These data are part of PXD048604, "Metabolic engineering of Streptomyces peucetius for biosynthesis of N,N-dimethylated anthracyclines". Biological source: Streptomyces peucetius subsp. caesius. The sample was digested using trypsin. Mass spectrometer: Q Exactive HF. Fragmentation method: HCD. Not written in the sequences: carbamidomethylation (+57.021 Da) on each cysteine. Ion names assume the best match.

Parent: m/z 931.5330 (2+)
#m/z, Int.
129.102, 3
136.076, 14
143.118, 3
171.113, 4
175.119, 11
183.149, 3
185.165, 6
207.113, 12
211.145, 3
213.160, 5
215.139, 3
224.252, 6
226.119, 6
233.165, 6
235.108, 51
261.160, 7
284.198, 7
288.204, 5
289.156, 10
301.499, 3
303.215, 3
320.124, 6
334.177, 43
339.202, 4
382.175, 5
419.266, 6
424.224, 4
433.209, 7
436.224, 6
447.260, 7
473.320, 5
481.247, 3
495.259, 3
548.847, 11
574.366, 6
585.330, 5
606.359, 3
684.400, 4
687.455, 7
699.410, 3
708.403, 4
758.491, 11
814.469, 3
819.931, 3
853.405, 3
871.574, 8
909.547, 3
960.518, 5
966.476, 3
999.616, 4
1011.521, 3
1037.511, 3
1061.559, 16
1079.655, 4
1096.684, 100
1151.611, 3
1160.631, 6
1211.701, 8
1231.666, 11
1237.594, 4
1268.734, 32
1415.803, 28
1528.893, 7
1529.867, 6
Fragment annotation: 175.12 -> y1 | 303.22 -> y2 | 473.32 -> y4 | 574.37 -> y5 | 687.46 -> y6 | 758.49 -> y7 | 871.57 -> y8 | 1096.68 -> y10 | 548.85 -> y10(2+) | 1211.70 -> y11 | 606.36 -> y11(2+) | 1268.73 -> y12 | 1415.80 -> y13 | 708.40 -> y13(2+) | 1528.89 -> y14 | 235.11 -> b2 | 334.18 -> b3 | 447.26 -> b4 | 1079.66 -> y10-NH3 | 207.11 -> a2 | 419.27 -> a4 | 143.12 -> internal-AV-CO | 171.11 -> internal-AV | 185.17 -> internal-VL-CO | 213.16 -> internal-VL | 226.12 -> internal-PQ | 233.17 -> internal-LF-CO | 261.16 -> internal-LF | 284.20 -> internal-AVL | 320.12 -> internal-FGD | 339.20 -> internal-PQL | 433.21 -> internal-LFGD | 136.08 -> imm(Y)
Putative peptide: YAVLFGDPQLALTAVKR (0.99)
Modified residues: none; Chemical formula: C87H140N22O23; Calculated mass: 1861.0462 Da; Error: +2.8 ppm; Share of listed intensity explained: 75%; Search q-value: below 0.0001
Likely co-fragmented peptide: LTDDSVAVTFEVPAELR (2+), giving 215.14 -> b2 | 288.20 -> y2 | 684.40 -> y6 | 960.52 -> y8 | 1061.56 -> y9 | 1160.63 -> y10 | 1231.67 -> y11